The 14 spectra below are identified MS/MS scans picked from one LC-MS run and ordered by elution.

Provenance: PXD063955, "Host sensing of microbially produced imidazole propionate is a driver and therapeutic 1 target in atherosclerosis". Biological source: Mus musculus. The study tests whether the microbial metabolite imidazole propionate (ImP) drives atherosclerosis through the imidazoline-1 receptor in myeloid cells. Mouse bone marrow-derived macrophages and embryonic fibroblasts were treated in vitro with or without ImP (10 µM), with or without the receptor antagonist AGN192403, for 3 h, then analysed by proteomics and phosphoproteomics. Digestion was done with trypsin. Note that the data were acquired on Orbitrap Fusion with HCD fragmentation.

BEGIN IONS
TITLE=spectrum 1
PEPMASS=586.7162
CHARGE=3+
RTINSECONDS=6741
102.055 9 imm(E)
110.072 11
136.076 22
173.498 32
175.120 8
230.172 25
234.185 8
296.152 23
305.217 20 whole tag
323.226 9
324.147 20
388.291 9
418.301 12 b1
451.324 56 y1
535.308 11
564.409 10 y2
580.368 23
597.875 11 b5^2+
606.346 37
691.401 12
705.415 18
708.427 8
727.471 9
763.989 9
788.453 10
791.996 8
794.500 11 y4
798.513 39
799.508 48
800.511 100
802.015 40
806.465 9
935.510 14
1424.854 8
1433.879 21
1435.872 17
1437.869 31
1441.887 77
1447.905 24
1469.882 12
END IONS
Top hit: (tmtpro)-LNK(tmtpro)TELK(tmtpro)
Match confidence: very likely
Lower-ranked matches: n/a
Probable second peptide in the scan: (tmtpro)-TEAVTEIQEK(tmtpro) (3+), giving 535.308 (b2), 580.368 (y2), 606.346 (b3), 705.415 (b4), 708.427 (y3), 806.465 (b5), 935.510 (b6)

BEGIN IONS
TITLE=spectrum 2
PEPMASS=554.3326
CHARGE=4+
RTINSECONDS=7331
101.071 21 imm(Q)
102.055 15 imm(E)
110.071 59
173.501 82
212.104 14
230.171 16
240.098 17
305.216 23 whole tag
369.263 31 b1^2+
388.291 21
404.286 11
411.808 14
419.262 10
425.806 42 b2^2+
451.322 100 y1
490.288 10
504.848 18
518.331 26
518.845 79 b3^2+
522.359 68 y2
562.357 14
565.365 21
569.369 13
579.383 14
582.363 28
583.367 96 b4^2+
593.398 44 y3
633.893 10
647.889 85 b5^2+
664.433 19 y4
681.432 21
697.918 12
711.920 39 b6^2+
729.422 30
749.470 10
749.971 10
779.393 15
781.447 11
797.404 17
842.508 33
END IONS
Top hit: (tmtpro)-K(tmtpro)LWEEQQAAAK(tmtpro)
Match confidence: near certain
Lower-ranked matches: n/a

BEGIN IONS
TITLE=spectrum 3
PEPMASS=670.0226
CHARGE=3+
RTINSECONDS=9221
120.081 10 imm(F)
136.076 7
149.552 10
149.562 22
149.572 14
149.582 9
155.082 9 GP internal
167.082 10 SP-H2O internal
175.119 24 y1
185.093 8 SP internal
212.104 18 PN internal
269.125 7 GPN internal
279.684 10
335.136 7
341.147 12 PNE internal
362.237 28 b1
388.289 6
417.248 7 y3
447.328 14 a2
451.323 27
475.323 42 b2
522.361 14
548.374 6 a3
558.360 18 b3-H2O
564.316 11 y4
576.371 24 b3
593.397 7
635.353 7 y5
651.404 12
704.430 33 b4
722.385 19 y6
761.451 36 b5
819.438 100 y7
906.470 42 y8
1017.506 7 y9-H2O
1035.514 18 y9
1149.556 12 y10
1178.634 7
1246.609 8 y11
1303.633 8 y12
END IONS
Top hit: (tmtpro)-GITQGPNESPSAFLER at M+1
Match confidence: very likely
Lower-ranked matches: n/a

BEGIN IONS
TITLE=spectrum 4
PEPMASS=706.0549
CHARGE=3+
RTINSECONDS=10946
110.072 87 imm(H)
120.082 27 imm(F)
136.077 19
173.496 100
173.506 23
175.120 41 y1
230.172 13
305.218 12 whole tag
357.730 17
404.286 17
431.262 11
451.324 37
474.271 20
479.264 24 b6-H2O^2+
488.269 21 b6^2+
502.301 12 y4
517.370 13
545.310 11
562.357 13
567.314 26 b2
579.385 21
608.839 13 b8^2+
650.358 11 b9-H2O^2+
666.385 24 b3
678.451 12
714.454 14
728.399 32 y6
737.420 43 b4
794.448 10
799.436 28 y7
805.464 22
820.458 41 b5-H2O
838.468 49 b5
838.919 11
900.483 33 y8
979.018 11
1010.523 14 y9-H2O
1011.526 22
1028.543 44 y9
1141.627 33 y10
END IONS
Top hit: (tmtpro)-FDVATHLQTAPELVDR
Match confidence: very likely
Lower-ranked matches: n/a

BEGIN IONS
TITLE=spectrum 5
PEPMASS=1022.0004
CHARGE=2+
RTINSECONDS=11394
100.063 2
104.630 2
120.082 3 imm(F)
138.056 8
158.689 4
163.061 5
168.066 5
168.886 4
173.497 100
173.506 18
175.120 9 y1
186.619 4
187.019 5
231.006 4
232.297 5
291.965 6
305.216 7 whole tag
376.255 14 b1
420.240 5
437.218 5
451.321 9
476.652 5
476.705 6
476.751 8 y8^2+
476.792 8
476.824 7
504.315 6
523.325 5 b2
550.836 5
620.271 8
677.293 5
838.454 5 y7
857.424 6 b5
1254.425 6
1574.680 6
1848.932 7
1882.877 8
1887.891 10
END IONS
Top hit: (tmtpro)-AFSC(cam)SSFNSNTFLTR
Match confidence: very likely
Lower-ranked matches: n/a

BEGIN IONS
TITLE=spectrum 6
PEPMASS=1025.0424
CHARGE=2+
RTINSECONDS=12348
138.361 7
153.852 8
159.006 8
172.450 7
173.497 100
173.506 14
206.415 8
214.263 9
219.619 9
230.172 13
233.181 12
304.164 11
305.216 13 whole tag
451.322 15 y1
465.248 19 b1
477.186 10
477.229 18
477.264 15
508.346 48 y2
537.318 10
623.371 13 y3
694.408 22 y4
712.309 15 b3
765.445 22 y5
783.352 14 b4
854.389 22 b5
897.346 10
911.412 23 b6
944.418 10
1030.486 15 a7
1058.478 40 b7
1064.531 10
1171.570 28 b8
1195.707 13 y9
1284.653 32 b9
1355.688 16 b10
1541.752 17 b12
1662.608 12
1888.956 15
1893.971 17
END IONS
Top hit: (tmtpro)-C(cam)SC(cam)AAGFLLAADGK(tmtpro)
Match confidence: near certain
Lower-ranked matches: n/a

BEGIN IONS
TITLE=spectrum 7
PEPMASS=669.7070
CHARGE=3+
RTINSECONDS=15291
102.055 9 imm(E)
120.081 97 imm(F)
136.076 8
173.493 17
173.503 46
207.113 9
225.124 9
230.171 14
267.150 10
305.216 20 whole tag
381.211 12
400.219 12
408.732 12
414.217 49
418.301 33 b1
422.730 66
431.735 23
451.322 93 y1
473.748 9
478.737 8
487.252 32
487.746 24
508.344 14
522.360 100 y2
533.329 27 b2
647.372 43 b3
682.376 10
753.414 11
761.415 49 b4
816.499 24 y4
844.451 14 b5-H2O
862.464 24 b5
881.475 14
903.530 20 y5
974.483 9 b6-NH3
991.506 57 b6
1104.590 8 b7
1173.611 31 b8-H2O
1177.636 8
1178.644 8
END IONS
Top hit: (tmtpro)-LDNNTELSFFAK(tmtpro)
Match confidence: near certain
Lower-ranked matches: n/a

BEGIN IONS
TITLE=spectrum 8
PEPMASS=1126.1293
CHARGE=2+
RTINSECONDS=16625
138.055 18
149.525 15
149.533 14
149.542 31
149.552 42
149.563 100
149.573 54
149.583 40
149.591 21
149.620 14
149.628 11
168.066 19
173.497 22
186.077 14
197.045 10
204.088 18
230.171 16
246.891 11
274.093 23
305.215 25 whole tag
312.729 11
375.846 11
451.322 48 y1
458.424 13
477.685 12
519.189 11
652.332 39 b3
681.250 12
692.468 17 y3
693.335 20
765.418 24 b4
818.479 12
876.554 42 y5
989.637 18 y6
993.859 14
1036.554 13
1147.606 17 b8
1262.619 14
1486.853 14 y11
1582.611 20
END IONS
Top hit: (tmtpro)-MESLPLGDDLPSLQK(tmtpro)
Match confidence: near certain
Lower-ranked matches: n/a

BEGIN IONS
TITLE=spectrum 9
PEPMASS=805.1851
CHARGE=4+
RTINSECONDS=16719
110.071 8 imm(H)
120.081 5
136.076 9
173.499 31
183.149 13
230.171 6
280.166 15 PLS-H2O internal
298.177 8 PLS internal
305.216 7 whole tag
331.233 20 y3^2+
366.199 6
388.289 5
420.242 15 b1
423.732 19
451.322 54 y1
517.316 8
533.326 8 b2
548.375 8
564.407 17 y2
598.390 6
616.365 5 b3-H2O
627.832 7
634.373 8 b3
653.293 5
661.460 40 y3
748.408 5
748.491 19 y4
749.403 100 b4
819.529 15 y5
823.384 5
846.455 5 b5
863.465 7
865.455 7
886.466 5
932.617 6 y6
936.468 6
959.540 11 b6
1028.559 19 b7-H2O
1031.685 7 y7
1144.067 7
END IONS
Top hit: (tmtpro)-DITDPLSLNTC(cam)TDEAHVVLASPLK(tmtpro)
Match confidence: near certain
Lower-ranked matches: n/a

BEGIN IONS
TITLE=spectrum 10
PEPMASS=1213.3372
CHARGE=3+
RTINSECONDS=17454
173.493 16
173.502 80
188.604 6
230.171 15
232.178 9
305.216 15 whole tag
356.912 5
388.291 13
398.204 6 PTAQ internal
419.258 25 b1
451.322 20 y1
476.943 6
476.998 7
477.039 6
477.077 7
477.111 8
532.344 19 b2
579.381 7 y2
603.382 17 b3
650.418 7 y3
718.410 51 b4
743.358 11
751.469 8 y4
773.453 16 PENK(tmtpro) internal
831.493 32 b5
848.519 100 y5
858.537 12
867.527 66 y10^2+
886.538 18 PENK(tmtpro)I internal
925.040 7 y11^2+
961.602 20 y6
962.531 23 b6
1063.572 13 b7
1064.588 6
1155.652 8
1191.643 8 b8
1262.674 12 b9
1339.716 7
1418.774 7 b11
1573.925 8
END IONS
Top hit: (tmtpro)-NIADLMTQAGVEELDPENK(tmtpro)IPTAQK(tmtpro)
Match confidence: near certain
Lower-ranked matches: n/a

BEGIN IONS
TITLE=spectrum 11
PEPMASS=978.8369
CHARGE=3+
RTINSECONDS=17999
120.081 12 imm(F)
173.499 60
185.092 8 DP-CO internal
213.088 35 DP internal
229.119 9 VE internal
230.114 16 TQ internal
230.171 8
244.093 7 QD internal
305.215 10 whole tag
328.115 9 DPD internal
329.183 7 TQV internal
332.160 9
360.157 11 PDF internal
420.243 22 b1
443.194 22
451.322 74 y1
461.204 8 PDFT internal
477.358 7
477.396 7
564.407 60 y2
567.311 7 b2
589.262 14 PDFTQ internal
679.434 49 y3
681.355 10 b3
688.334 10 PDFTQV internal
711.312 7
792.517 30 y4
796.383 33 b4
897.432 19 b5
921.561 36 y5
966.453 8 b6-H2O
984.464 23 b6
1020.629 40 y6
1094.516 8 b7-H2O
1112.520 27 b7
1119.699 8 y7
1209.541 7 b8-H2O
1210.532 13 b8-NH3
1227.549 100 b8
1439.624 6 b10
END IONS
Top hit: (tmtpro)-DFNDTSQDPDFTQVVELDLK(tmtpro)
Match confidence: near certain
Lower-ranked matches: n/a

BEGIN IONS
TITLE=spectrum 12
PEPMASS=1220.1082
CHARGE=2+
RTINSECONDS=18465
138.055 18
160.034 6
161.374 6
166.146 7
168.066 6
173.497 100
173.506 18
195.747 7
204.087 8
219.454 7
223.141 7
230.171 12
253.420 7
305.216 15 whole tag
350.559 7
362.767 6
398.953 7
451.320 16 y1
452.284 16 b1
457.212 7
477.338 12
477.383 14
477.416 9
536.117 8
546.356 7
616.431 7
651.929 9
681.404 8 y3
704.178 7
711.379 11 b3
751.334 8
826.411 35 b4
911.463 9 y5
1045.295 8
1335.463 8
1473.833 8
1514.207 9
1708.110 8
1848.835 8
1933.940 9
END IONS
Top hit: (tmtpro)-FMQDPMEVFVDDETK(tmtpro)
Match confidence: very likely
Lower-ranked matches: n/a

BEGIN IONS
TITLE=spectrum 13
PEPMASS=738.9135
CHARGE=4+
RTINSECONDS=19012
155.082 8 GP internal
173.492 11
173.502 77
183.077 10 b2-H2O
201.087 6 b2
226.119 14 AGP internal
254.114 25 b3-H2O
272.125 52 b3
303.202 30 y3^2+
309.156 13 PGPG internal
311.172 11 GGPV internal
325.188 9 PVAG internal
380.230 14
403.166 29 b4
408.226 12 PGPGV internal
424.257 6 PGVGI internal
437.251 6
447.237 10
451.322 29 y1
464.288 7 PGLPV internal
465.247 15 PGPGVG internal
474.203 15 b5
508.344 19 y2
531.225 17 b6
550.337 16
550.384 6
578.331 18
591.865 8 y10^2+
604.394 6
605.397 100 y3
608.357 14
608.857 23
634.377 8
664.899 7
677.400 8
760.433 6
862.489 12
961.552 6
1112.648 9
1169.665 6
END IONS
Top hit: (ac)-ASAMAGAGPAPGLPVAGGPVVPGPGVGIPGK(tmtpro)
Match confidence: very likely
Lower-ranked matches: n/a

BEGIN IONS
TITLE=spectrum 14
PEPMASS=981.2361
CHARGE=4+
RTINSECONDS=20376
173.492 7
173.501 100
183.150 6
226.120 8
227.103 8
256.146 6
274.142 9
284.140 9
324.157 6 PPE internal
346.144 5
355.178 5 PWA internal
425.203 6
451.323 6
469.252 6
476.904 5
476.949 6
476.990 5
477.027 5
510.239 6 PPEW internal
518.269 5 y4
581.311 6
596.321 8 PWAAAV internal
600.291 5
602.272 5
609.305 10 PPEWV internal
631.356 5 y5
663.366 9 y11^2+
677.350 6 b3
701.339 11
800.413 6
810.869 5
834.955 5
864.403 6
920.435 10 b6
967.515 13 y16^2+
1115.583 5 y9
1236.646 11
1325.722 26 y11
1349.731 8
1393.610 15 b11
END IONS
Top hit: (tmtpro)-DEQDGASADAEPWAAAVPPEWVPIIQQDIQSQR
Match confidence: very likely
Lower-ranked matches: n/a